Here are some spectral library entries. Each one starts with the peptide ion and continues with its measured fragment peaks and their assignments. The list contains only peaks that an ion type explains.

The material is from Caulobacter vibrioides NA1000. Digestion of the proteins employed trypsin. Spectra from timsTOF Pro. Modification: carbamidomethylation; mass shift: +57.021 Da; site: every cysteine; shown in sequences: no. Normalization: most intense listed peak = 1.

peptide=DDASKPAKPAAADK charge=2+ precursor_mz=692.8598
-----
> [389.131, 0.05] "b(4)"
> [498.800, 0.01] "y(10) 2+"
> [499.300, 0.02] "y(10) 2+ isotope"
> [542.310, 0.02] "y(11) 2+"
> [572.311, 0.05] "y(6)"
> [577.830, 0.02] "y(12) 2+"
> [619.803, 0.02] "b(13) 2+"
> [635.344, 0.03] "y(13) 2+"
> [813.418, 0.01] "b(8)"
> [868.492, 0.04] "y(9)"
> [1238.596, 0.05] "b(13)"
> [1384.708, 1.00] "p"
-----
Certainty: 0.99

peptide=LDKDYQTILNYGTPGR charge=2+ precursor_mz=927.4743
-----
> [329.191, 0.02] "y(3)"
> [430.236, 0.01] "y(4)"
> [487.252, 0.01] "y(9)-NH3 2+"
> [650.323, 0.03] "y(6)"
> [763.364, 0.05] "b(6)"
> [877.455, 0.03] "y(8)"
> [977.501, 0.01] "b(8)"
> [990.536, 0.02] "y(9)"
> [1090.579, 0.04] "b(9)"
> [1219.625, 0.02] "y(11)"
> [1625.834, 0.03] "y(14)"
> [1853.939, 1.00] "p"
-----
Certainty: 0.99

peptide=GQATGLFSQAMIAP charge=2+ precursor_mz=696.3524
-----
> [358.170, 0.09] "b(4)"
> [415.188, 0.09] "b(5)"
> [418.174, 0.17] "internal SQAM"
> [434.202, 0.12] "internal FSQA"
> [500.279, 0.10] "a(6)"
> [511.251, 0.10] "b(6)-NH3"
> [528.276, 0.32] "b(6)"
> [657.338, 0.12] "b(7)-H2O"
> [658.318, 0.10] "b(7)-NH3"
> [675.347, 0.29] "b(7)"
> [687.344, 0.12] "p-H2O 2+"
> [846.411, 0.09] "y(8)-H2O"
> [862.439, 0.08] "a(9)"
> [872.427, 0.34] "b(9)-H2O"
> [890.437, 0.29] "b(9)"
> [943.459, 0.12] "b(10)-H2O"
> [961.471, 1.00] "b(10)"
> [1074.494, 0.31] "b(11)-H2O"
> [1092.509, 0.28] "b(11)"
> [1187.575, 0.16] "b(12)-H2O"
> [1205.600, 0.27] "b(12)"
> [1258.642, 0.09] "b(13)-H2O"
> [1276.633, 0.10] "b(13)"
-----
Certainty: 0.98

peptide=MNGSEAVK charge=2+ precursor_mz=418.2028
-----
> [246.181, 0.10] "y(2)"
> [256.092, 0.10] "internal GSE-H2O"
> [270.107, 0.05] "internal SEA-H2O"
> [274.106, 0.08] "internal GSE"
> [288.121, 0.15] "internal SEA"
> [317.218, 0.17] "y(3)"
> [345.139, 0.27] "internal GSEA"
> [388.148, 0.09] "internal NGSE"
> [428.250, 0.06] "y(4)-H2O"
> [446.262, 0.13] "y(4)"
> [533.292, 0.21] "y(5)"
> [573.194, 0.04] "b(6)-NH3"
> [590.314, 0.64] "y(6)"
> [687.333, 0.59] "y(7)-NH3"
> [704.357, 1.00] "y(7)"
-----
Certainty: 0.99